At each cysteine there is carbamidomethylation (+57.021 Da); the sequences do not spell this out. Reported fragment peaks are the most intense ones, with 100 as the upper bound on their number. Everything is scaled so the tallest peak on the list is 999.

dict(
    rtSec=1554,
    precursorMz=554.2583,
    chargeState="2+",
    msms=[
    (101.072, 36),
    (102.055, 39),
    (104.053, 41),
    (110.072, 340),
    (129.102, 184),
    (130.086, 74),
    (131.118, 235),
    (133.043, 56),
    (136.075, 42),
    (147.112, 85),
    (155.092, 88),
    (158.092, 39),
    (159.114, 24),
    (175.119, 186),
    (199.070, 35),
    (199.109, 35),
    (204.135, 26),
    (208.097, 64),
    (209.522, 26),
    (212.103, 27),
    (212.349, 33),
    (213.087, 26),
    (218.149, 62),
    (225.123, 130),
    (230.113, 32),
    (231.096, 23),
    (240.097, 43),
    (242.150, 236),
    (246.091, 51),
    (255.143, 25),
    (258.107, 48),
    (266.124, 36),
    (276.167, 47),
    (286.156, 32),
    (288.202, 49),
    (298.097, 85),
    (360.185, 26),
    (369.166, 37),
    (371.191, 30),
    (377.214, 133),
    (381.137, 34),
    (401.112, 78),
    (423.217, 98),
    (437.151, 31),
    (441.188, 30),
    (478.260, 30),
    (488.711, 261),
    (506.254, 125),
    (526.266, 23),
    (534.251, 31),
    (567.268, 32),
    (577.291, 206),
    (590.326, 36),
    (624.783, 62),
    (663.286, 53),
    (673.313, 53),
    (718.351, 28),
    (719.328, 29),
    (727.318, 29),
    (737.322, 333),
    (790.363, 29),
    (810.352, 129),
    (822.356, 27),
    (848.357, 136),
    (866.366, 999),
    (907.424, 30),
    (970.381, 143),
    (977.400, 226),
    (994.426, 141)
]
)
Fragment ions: y1 175.119, y2 276.167, y3 377.214, y4 506.254, y5 577.291, y6 737.322, y6++ 369.166, y7 866.366, y8 994.426, b2 242.150, b3 371.191, y1-NH3 158.092, y3-NH3 360.185, y7-H2O 848.357, y8-NH3 977.400, y8-H2O++ 488.711, b2-NH3 225.123, int. ET-H2O 213.087, int. QE-CO 230.113, int. ET 231.096, int. QE-H2O 240.097, int. QE 258.107, Q immonium 101.072, E immonium 102.055, C(cam) immonium 133.043
Likeliest peptide: IQECAETTR
Posterior probability: 0.99
Mods: only the fixed ones | Elemental formula: C43H74N14O18S | Monoisotopic mass: 1106.5026 Da | Mass error: -0.5 ppm | Intensity explained: 57% | Backbone bonds with an ion: 8 of 8 | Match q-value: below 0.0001 | Species: Mus musculus | Measured neutral mass: 1106.502 Da | Residues the ladder does not order: none

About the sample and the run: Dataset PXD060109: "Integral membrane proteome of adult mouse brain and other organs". Species sampled: Mus musculus. Recorded for this sample: genotype: wild type; material: forebrain; extract: integral membrane fraction (carbonate-extracted); time: adult. Enzymatic digestion was performed using trypsin.